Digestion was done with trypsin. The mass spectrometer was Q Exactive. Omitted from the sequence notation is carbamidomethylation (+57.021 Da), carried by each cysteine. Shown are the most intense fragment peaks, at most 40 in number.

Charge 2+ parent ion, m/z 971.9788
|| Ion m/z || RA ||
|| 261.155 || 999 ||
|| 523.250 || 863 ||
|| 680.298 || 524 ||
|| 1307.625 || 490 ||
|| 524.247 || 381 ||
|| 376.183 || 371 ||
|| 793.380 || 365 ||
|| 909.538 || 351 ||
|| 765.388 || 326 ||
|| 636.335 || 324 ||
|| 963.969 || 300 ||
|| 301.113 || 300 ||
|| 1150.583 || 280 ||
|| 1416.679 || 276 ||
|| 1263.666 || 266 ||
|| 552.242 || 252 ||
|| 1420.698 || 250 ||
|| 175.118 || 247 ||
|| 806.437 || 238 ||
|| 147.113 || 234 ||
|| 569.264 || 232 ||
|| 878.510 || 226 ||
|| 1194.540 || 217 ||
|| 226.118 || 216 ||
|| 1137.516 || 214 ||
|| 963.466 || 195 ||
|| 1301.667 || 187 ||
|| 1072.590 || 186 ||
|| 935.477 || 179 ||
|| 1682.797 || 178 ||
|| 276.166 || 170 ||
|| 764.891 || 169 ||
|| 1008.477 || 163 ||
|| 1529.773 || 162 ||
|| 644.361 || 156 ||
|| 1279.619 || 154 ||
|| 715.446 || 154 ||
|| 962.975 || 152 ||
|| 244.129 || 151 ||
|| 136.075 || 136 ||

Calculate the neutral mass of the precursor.
Result 1941.943 Da; calc: (m/z − 1.00728) × 2.

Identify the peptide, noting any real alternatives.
{"LEGDHQLSQEGLIFDNK": 0.99}

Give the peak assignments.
[(147.11, "y(1)"), (244.13, "y(2)-NH3"), (261.16, "y(2)"), (376.18, "y(3)"), (523.25, "y(4)"), (524.25, "a(5)"), (552.24, "b(5)"), (569.26, "b(10)(2+)"), (636.34, "y(5)"), (680.30, "b(6)"), (764.89, "y(13)(2+)"), (765.39, "a(7)"), (793.38, "b(7)"), (806.44, "y(7)"), (935.48, "y(8)"), (962.98, "parent-H2O(2+)"), (963.47, "parent-NH3(2+)"), (963.97, "parent-NH3(2+)+i"), (1008.48, "b(9)"), (1137.52, "b(10)"), (1150.58, "y(10)"), (1194.54, "b(11)"), (1263.67, "y(11)"), (1279.62, "a(12)"), (1307.63, "b(12)"), (1420.70, "b(13)"), (1682.80, "b(15)")]